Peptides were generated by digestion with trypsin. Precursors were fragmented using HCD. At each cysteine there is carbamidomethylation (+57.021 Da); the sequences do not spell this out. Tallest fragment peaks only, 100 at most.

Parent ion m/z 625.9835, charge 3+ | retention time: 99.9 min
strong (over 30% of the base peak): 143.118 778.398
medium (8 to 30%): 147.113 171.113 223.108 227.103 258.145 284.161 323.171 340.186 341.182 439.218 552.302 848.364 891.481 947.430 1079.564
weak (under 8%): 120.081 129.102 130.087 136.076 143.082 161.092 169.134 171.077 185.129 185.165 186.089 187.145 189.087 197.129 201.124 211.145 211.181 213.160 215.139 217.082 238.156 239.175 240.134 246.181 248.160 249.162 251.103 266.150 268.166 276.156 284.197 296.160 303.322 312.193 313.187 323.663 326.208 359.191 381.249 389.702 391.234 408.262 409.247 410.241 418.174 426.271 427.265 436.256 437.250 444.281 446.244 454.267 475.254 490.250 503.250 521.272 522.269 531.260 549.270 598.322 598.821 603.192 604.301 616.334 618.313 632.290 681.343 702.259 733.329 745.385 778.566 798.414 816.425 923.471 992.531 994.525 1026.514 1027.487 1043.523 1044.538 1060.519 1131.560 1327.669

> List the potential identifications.
SYGAGLPVAIVDDQDEVK - 99%

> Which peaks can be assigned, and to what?
a(2) 223.108
y(7) 848.364
y(8) 947.430
y(1) 147.113
imm. Y 136.076
b(6)-H2O 531.260
y(6) 733.329
y(10) 1131.560
y(1)-H2O 129.102
y(9) 1060.519
b(2) 251.103
b(6) 549.270
b(5)-H2O 418.174
b(8) 745.385
b(9) 816.425
y(1)-NH3 130.087
y(5) 618.313
y(12) 1327.669
b(9)-H2O 798.414
y(2) 246.181
a(6) 521.272
y(4) 490.250

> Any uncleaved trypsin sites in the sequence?
No site was missed.

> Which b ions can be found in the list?
b2, b6, b8 and b9.

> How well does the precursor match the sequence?
Compared with the calculated m/z (625.9827), the error amounts to +1.3 ppm.

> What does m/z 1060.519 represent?
The ion y(9) gives the peak at m/z 1060.519; it corresponds to the last 9 residues (IVDDQDEVK), charge 1+.